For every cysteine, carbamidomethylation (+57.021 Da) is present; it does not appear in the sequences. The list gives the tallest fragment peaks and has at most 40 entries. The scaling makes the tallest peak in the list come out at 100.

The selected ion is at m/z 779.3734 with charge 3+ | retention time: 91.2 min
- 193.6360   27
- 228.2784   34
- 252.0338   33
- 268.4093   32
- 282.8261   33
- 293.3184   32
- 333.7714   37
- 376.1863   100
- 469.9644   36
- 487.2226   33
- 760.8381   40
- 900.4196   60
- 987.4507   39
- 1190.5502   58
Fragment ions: b3 at 376.1863, y15++ at 760.8381, y8 at 900.4196, y9 at 987.4507
Candidate sequences:
#1 IDFLVNNGGGQFSSPAEHMTSK (0.60)

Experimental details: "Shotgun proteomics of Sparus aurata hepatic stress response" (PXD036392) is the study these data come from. Source organism: Sparus aurata. Recorded for this sample: material: liver; trial: overcrowding; time: 54 days. For digestion, trypsin was used. MS/MS acquired on Q Exactive.